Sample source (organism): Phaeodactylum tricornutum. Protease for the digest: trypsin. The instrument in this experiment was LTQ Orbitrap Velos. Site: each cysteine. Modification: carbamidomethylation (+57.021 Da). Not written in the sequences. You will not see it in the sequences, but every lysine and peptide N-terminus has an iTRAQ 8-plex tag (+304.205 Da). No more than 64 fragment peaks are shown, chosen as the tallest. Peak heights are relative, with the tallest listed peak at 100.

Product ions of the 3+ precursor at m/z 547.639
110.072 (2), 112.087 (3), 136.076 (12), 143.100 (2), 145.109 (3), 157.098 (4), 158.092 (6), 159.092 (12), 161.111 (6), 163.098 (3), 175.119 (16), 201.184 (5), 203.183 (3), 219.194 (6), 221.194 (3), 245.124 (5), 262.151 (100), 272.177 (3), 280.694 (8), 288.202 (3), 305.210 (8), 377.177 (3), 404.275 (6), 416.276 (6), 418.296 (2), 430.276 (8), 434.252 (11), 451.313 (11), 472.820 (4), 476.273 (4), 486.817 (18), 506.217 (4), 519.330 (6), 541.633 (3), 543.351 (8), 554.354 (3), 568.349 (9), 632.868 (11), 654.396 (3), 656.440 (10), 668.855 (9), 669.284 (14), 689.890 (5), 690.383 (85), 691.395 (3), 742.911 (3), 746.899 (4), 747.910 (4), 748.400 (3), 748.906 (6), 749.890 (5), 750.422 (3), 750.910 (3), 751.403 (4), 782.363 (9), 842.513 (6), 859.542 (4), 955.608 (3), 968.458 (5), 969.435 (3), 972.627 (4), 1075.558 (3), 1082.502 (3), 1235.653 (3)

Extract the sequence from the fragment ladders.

The precursor ion (m/z 547.639, charge 3+) has a neutral mass of 1639.895 Da.

Series: y; read from: C-terminus; start: water plus a proton (19.018):
y1 175.119: +156.101 = R
y2 262.151: +87.032 = S
y3 377.177: +115.026 = D
y4 506.217: +129.040 = E
y5 669.284: +163.067 = Y
y6 782.363: +113.079 = L/I
y7 968.458: +186.095 = W
Remaining mass between the last y ion and MH+: 672.44 = a gap (residues unknown)

b series, read from the N-terminus, beginning at a proton (1.007):
b1 404.275: +403.268 = V with the terminal +304.21
b(n) 859.542: +455.267 = a gap (residues unknown)
b(n) 972.627: +113.085 = L/I

The complement of y 968.458 lies 269.18 from b 404.275: possibly L/I + R (order not shown)

So far the sequence reads V[269.18 Da]WLYEDSR, with masses in place of the unread parts. L = Leu or Ile.

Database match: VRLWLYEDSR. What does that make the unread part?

Gap 269.18 -> RL (269.185)
Calculated mass 1639.899 Da; observed 1639.895 Da.

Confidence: 0.99
Ion assignments:
262.151,y2
690.383,b8++
486.817,b5++
175.119,y1
669.284,y5
159.092,immonium W
136.076,immonium Y
632.868,b7++
656.440,b3-NH3
568.349,b6++
782.363,y6
430.276,b4++
280.694,b2++
305.210,cleaved tag
543.351,b2-NH3
404.275,b1
842.513,b4-NH3
158.092,y1-NH3
968.458,y7
245.124,y2-NH3
972.627,b5
506.217,y4
859.542,b4
272.177,b2-NH3++
541.633,precursor-H2O+++
955.608,b5-NH3
377.177,y3
112.087,immonium R-NH3